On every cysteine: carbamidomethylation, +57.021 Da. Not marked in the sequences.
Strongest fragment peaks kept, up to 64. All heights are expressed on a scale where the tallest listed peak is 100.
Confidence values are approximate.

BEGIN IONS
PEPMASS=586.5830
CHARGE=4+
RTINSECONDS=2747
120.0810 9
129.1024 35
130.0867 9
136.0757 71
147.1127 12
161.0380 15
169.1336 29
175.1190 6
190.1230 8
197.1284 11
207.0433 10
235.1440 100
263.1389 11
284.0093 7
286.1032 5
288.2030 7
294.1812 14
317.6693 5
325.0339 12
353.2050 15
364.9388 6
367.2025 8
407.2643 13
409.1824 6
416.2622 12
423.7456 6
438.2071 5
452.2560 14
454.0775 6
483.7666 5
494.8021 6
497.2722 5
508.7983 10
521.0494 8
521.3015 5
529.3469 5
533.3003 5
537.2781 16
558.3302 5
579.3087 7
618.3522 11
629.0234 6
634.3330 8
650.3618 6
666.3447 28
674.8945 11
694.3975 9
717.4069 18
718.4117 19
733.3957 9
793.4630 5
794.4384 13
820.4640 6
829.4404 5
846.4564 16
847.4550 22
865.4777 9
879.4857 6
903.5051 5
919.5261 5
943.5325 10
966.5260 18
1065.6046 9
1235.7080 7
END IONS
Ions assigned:
m/z 147.1127: y1 +K
m/z 294.1812: y2 +F
m/z 407.2643: y3 +I
m/z 579.3087: y5 +GD
m/z 666.3447: y6 +S
m/z 794.4384: y7 +K
m/z 865.4777: y8 +A
m/z 966.5260: y9 +T
m/z 483.7666: y9++
m/z 533.3003: y10++ +V
m/z 1235.7080: y12 +GI
m/z 618.3522: y12++
m/z 674.8945: y13++ +I
m/z 629.0234: y18+++
m/z 694.3975: y20+++ +PV
m/z 521.0494: y20++++
m/z 263.1389: b2 +YV
m/z 129.1024: y1-H2O
m/z 130.0867: y1-NH3
m/z 235.1440: a2
m/z 169.1336: int VP-CO
m/z 197.1284: int VP
m/z 409.1824: int GDHV
m/z 438.2071: int KGDH
m/z 497.2722: int PVKGD
m/z 634.3330: int PVKGDH
m/z 120.0810: F immonium
m/z 136.0757: Y immonium
m/z 521.3015: y20++++ isotope
Interpretation: YVPVKGDHVIGIVTAKSGDIFK
Confidence: very strong
Modifications: none
Molecular formula: C109H175N27O30
Calculated monoisotopic mass: 2342.2998 Da
Precursor error: +1.3 ppm
Explained intensity: 60%
Source protein: Exosome complex component RRP40 (EXOSC3, Q9NQT5)
Position in protein: 109-130

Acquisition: Sampled organism(s): Homo sapiens. Enzyme: trypsin. MS/MS fragmentation: HCD.